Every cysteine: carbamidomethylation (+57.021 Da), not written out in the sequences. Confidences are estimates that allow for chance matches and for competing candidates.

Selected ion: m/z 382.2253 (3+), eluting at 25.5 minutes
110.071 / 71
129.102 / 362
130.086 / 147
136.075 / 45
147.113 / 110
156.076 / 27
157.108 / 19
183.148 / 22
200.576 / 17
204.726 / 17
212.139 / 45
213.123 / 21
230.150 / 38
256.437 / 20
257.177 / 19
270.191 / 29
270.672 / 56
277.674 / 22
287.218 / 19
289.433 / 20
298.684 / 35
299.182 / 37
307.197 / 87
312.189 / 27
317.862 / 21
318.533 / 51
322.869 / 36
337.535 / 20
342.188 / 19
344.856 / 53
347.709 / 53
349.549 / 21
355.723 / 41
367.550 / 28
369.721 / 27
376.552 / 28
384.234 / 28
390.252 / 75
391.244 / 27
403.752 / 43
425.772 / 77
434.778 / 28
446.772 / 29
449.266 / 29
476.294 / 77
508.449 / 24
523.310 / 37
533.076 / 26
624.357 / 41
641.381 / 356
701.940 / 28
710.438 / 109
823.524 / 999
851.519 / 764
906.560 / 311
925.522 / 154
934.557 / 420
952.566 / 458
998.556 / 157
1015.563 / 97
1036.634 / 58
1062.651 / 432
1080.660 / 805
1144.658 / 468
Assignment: RLNRTPLM[Oxidation]K
Conf.: near certain
Elemental formula: C48H89N17O13S | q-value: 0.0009 | Neutral mass: 1143.654 Da
Assignments: 129.102 -> y1-H2O+ | 130.086 -> y1-NH3+ | 147.113 -> y1+ | 230.150 -> y2-CH4SO+ | 270.191 -> b2+ | 270.672 -> b4++ | 312.189 -> b5-H2O++ | 369.721 -> b6++ | 376.552 -> precursor-NH3+++ | 384.234 -> b3+ | 523.310 -> b4-NH3+ | 624.357 -> b5-NH3+ | 641.381 -> b5+ | 823.524 -> a7+ | 851.519 -> b7+ | 934.557 -> b8-CH4SO+ | 998.556 -> b8+ | 1144.658 -> precursor+

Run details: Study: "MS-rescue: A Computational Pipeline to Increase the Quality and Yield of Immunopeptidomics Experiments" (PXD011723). The sample was prepared from Homo sapiens. Measurement was carried out with no protease digestion. Data acquired on Orbitrap Fusion Lumos.